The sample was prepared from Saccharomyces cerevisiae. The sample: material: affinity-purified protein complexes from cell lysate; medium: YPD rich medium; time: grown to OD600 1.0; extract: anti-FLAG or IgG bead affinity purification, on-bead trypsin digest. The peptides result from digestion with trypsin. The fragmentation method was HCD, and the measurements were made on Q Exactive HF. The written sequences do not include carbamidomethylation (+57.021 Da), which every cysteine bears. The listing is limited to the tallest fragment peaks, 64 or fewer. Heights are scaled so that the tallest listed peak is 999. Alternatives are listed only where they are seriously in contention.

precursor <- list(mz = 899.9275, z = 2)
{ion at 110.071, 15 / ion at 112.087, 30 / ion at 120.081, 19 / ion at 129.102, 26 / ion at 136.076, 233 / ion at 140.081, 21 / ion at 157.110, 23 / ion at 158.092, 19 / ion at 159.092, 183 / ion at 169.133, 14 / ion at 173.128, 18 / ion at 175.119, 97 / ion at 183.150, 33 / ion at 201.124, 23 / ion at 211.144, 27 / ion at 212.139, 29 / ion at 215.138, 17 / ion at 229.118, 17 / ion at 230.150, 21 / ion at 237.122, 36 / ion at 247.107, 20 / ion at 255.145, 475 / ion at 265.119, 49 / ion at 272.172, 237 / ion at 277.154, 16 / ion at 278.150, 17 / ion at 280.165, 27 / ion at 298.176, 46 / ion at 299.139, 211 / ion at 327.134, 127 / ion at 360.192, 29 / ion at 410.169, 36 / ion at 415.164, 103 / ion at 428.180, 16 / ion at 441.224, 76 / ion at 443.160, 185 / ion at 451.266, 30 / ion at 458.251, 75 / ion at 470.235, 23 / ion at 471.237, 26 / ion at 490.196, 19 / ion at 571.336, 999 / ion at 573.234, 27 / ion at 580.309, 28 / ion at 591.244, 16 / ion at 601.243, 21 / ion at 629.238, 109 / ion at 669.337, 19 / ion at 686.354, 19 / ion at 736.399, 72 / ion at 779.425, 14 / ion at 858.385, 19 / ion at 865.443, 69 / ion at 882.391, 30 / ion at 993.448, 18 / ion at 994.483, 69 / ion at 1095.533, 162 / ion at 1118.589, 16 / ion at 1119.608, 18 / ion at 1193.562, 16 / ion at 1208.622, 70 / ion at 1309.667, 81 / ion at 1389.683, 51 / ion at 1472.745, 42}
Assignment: YYYTLTEEGVEYLR
Match confidence: 99%
Modifications: none
Molecular formula: C84H119N17O27
Theoretical neutral mass: 1797.8461 Da
Precursor mass error: -3.2 ppm
Explained intensity: 30%
Bonds covered: 10 of 13
Cleavage: one end was not made by the enzyme
Order not fixed by the main ion series: G9-V10, Y12-L13
Assignments:
* 112.087 = R-NH3 immonium
* 136.076 = Y immonium
* 157.110 = y1-H2O
* 158.092 = y1-NH3
* 175.119 = y1
* 299.139 = a2
* 327.134 = b2
* 410.169 = internal YYT-H2O
* 428.180 = internal YYT
* 451.266 = y3
* 490.196 = b3
* 573.234 = b4-H2O
* 580.309 = y4
* 591.244 = b4
* 736.399 = y6
* 865.443 = y7
* 994.483 = y8
* 1095.533 = y9
* 1208.622 = y10
* 1309.667 = y11